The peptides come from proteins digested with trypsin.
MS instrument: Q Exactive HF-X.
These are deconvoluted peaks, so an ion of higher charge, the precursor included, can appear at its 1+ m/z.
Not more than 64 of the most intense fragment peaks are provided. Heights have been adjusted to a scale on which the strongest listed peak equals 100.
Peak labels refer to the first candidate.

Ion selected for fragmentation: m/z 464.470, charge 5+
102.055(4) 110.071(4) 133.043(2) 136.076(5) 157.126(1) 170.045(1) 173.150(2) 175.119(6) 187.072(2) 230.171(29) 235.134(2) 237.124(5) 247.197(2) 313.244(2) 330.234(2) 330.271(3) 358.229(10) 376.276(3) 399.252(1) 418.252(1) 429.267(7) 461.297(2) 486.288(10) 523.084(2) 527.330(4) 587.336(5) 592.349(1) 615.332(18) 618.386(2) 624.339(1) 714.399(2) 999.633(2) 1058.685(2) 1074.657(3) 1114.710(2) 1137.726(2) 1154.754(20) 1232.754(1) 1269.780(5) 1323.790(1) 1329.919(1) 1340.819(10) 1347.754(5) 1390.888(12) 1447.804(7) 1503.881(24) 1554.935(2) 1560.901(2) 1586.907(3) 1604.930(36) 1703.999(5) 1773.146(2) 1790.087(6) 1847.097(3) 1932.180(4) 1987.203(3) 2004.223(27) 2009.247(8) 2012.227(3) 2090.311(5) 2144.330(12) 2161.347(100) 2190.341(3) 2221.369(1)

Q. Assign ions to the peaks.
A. y1 +K[TMT6plex] 376.276 | y6 1154.754 | y7 +D 1269.780 | y8 +A 1340.819 | y9 +Y 1503.881 | y10 +T 1604.930 | y11 +V 1703.999 | b1 +[TMT6plex]-Q 358.229 | b2 +A 429.267 | b3 +G 486.288 | b4 +E 615.332 | b5 +V 714.399 | y6-NH3 1137.726 | y8-NH3 1323.790 | y10-H2O 1586.907 | a1 330.234 | a4 587.336 | imm. E 102.055 | imm. H 110.071 | imm. Y 136.076 | whole tag 230.171

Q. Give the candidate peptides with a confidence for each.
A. [TMT6plex]-QAGEVTYADAHK[TMT6plex]GRK[TMT6plex] - very high, 99%

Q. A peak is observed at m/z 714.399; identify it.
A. m/z 714.399 is b5: the first 5 residues (QAGEV), charge 1+.